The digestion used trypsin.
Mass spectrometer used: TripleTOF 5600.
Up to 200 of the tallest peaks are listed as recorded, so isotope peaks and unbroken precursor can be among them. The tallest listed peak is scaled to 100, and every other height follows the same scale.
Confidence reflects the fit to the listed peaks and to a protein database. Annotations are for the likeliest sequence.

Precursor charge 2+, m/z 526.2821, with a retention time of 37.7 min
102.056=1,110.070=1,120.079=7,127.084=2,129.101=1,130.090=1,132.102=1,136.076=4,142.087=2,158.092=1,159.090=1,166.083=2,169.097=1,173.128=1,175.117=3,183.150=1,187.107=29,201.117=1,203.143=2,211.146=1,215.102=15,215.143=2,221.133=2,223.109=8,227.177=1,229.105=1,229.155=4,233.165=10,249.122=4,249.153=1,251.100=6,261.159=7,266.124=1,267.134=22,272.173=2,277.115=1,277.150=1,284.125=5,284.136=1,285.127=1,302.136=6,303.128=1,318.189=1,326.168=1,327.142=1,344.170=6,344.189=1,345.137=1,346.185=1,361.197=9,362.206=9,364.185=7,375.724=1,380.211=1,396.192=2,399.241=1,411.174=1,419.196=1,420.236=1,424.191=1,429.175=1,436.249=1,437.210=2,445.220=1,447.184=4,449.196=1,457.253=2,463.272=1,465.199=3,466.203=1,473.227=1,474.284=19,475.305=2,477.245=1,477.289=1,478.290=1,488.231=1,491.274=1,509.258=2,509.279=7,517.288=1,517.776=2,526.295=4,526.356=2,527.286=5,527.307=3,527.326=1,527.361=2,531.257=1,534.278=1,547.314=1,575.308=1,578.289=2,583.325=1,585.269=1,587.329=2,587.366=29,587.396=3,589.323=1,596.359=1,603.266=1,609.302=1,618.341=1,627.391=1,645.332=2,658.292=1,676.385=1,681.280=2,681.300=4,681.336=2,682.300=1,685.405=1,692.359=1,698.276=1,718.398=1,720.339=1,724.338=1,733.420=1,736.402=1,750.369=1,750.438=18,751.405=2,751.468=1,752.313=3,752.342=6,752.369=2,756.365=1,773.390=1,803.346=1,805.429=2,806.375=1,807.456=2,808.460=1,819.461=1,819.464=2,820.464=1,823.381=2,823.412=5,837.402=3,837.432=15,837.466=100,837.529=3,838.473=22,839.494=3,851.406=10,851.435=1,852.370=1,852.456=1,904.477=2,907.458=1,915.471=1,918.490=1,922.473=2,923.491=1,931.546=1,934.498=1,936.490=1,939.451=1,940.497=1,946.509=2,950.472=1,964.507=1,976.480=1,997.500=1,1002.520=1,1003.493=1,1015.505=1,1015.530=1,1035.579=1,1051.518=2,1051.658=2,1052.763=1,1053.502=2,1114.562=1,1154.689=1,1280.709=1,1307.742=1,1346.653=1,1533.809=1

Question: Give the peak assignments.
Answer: 175.117 -> y1 +R, 361.197 -> y2 +W, 474.284 -> y3 +I, 587.366 -> y4 +L, 750.438 -> y5 +Y, 375.724 -> y5++, 837.466 -> y6 +S, 215.102 -> b2 +DV, 302.136 -> b3 +S, 465.199 -> b4 +Y, 578.289 -> b5 +L, 158.092 -> y1-NH3, 344.170 -> y2-NH3, 457.253 -> y3-NH3, 819.464 -> y6-H2O, 284.125 -> b3-H2O, 447.184 -> b4-H2O, 187.107 -> a2, 517.288 -> prec-H2O++, 517.776 -> prec-NH3++, 227.177 -> internal LI, 364.185 -> internal SYL, 136.076 -> imm. Y, 159.090 -> imm. W, 285.127 -> b3-H2O isotope, 466.203 -> b4 isotope, 820.464 -> y6-H2O isotope, 838.473 -> y6 isotope

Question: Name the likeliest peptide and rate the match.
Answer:
1. DVSYLIWR (0.99)